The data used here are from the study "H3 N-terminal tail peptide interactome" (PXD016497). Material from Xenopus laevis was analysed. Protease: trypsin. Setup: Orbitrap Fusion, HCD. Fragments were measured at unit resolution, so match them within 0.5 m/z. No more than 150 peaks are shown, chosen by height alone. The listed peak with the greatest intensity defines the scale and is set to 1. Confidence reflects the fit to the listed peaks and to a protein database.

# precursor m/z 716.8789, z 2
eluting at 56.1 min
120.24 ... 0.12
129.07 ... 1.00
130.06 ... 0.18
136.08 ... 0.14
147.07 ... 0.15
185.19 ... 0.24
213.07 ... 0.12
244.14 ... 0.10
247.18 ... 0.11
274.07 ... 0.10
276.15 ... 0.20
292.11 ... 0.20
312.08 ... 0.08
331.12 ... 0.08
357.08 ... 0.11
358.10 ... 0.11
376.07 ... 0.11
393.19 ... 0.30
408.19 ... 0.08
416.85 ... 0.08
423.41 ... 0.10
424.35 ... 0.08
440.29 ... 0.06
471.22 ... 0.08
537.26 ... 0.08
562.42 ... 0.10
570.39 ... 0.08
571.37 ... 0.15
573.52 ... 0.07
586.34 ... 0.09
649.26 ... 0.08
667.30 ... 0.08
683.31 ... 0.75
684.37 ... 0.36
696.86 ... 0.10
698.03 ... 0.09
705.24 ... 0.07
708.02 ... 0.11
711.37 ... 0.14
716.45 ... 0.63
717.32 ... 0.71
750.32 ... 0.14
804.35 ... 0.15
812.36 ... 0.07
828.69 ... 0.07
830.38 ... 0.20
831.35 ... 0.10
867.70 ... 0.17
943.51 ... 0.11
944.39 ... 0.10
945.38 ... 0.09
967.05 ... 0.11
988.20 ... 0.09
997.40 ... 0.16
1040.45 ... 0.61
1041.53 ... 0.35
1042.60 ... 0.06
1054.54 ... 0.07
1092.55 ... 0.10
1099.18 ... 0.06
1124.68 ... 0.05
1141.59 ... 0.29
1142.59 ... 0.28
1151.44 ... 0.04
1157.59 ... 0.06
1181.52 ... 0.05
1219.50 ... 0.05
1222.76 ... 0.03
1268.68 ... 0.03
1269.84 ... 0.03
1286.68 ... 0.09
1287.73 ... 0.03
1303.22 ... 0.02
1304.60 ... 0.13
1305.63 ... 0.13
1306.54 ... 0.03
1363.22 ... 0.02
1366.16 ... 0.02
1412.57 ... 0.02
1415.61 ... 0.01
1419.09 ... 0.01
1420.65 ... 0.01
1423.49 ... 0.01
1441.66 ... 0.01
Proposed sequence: KYTPLFPYFEK (0.99)
PTMs: none
Formula: C73H101N13O17
Precursor error: -0.4 ppm
Intensity explained: 52%
Cleavages seen: 9 of 10
Neutral mass: 1431.743 Da
Annotation: 129.07 [y1-H2O]; 136.08 [imm. Y]; 147.07 [y1]; 274.07 [b2-H2O]; 276.15 [y2]; 292.11 [b2]; 376.07 [b3-NH3]; 393.19 [b3]; 562.42 [y9-H2O^2]; 571.37 [y9^2]; 586.34 [y4]; 683.31 [y5]; 684.37 [y5 iso1]; 708.02 [prec-H2O^2]; 750.32 [b6]; 812.36 [y6-H2O]; 830.38 [y6]; 831.35 [y6 iso1]; 943.51 [y7]; 1040.45 [y8]; 1041.53 [y8 iso1]; 1124.68 [y9-NH3]; 1141.59 [y9]; 1157.59 [b9]; 1268.68 [b10-H2O]; 1269.84 [b10-H2O iso1]; 1286.68 [b10]; 1287.73 [b10 iso1]; 1304.60 [y10]; 1305.63 [y10 iso1]